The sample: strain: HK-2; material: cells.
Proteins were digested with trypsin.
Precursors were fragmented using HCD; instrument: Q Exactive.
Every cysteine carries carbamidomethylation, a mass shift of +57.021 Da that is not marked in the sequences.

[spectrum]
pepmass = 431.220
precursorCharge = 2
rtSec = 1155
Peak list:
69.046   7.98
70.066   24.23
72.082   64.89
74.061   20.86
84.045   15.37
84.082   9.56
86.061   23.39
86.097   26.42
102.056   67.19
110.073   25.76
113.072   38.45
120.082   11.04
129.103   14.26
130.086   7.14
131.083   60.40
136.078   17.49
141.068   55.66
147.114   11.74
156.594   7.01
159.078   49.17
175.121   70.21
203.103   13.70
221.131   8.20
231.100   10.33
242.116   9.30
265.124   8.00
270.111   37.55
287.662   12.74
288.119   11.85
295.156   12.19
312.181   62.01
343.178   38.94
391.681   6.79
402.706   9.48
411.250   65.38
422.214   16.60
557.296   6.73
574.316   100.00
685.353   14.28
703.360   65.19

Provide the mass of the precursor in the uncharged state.
The m/z less the proton mass (1.00728), all multiplied by 2, is 860.425 Da.

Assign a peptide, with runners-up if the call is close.
GTEYVHR, very strong

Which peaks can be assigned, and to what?
175.121 y1, 312.181 y2, 411.250 y3, 574.316 y4, 287.662 y4^2, 703.360 y5, 402.706 y6^2, 159.078 b2, 288.119 b3, 295.156 y2-NH3, 685.353 y5-H2O, 343.178 y5-H2O^2, 141.068 b2-H2O, 270.111 b3-H2O, 131.083 a2, 422.214 p-H2O^2, 203.103 int. TE-CO, 231.100 int. TE, 72.082 Imm-V, 74.061 Imm-T, 84.045 Imm-E-H2O, 102.056 Imm-E, 110.073 Imm-H, 136.078 Imm-Y

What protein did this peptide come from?
Glutaminase kidney isoform, mitochondrial (GLS, O94925), residues 301 to 307.

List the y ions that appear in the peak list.
y1, y2, y3, y4, y5 and y6.

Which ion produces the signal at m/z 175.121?
The ion y1 gives the peak at m/z 175.121; it corresponds to the last residue (R), charge 1+.

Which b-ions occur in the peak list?
b2 and b3.